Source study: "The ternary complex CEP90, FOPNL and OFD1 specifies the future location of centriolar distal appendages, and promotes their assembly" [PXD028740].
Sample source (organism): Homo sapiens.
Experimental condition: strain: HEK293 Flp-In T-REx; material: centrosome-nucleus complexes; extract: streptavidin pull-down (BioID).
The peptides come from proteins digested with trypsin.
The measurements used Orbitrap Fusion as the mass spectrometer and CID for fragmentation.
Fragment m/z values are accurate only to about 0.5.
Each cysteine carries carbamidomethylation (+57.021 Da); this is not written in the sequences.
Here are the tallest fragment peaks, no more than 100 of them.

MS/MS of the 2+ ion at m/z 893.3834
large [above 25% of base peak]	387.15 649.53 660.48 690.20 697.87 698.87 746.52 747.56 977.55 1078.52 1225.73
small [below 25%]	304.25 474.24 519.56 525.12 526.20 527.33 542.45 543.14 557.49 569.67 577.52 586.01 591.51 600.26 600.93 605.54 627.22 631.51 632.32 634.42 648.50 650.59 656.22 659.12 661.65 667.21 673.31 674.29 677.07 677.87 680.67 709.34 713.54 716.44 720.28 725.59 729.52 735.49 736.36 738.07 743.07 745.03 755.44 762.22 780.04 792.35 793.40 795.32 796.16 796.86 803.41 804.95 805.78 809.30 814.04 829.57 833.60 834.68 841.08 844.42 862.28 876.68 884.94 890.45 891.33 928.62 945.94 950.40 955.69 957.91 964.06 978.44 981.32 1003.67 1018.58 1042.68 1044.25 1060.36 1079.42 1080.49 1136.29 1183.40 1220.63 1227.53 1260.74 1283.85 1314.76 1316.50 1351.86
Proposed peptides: {"[Gln->pyro-Glu]-QM[Oxidation]QSSFTSSEQELER": "confident"}
PTMs: cyclisation to pyroglutamate on the N-terminus and oxidation on M2 | Chemical formula: C72H112N20O31S | Monoisotopic mass: 1784.7523 Da | Matched intensity: 22% | Cleavages seen: 8 of 14 | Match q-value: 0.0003 | Neutral mass: 1784.752 Da | Stretches of unproven order: Q1-Q3, E10-L13, E14-R15
Matched peaks: y2 304.25, b3 387.15, b4 474.24, b5-H2O 543.14, b6-H2O 690.20, b7-NH3 792.35, b7-NH3 isotope 793.40, y6 803.41, b7 809.30, y7 890.45, y7 isotope 891.33, y8 977.55, y8 isotope 978.44, y9 1078.52, y9 isotope 1079.42, y10 1225.73